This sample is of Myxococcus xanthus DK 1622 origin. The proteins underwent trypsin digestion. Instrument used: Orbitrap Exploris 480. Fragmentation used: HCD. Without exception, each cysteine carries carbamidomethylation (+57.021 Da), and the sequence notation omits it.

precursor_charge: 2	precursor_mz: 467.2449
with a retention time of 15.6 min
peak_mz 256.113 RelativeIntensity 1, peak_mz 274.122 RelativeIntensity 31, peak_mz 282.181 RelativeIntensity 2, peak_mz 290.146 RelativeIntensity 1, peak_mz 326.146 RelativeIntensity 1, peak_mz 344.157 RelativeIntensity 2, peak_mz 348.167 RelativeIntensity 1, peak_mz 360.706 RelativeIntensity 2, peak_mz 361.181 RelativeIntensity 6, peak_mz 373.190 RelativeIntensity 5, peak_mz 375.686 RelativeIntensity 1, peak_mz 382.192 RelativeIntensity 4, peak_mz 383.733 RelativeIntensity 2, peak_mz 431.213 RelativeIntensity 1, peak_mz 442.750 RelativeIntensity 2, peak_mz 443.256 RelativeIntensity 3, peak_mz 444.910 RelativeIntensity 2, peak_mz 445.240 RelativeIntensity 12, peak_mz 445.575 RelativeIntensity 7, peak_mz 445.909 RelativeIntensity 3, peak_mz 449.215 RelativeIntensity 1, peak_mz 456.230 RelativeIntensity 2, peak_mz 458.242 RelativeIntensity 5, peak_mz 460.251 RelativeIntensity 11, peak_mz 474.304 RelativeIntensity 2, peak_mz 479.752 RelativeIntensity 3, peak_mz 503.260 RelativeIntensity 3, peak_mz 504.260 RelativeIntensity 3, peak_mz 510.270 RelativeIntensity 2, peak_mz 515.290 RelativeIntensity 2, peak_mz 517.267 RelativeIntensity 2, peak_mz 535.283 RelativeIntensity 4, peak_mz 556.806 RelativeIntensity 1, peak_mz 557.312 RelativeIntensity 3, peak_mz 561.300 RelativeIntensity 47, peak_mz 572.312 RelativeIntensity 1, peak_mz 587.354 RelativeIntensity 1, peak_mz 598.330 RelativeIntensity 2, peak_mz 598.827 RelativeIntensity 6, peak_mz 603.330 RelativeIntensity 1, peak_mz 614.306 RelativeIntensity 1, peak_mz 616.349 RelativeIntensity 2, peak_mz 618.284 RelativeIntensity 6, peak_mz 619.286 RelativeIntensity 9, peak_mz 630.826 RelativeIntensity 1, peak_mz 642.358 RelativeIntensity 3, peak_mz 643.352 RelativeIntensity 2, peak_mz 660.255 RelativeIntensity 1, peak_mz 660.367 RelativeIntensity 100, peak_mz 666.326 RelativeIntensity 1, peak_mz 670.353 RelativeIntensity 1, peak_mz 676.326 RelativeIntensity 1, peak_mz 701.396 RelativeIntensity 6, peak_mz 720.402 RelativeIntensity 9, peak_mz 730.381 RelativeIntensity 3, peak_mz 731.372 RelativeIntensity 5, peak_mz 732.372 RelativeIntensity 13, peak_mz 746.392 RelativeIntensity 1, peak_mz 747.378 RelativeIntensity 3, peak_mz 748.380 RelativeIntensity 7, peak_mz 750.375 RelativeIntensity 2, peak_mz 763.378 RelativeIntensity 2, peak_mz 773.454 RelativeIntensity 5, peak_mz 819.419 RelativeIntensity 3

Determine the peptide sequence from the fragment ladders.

With m/z 467.2449 and charge 2+, the precursor has a neutral mass of 932.475 Da.

y ladder from the C-terminus, baseline water + proton = 19.018:
y 361.181: +342.163 = a gap (could be R + W, in either order)
y 460.251: +99.070 = V
y 561.300: +101.049 = T
y 660.367: +99.067 = V
y 773.454: +113.087 = L/I
From the final y ion to the full peptide (MH+): 160.03 = C(+57.02)

b ladder (N-terminus first), start = proton (1.007):
b2 274.122: +273.115 = a gap (could be C(+57.02) + L/I, or S + W, in either order)
b3 373.190: +99.068 = V

Partial sequence: CLVTV{342.163}. Any L could be I.

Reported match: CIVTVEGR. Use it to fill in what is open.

Gap 342.163 -> EGR (342.165)
Peptide mass: 932.475 Da (calculated).

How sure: 99%
Marked peaks:
b2-H2O: 256.113
b2: 274.122
y3-NH3: 344.157
y3: 361.181
b3: 373.190
b4-H2O: 456.230
p-H2O(2+): 458.242
y4: 460.251
y5: 561.300
y6-H2O: 642.358
y6: 660.367
y7: 773.454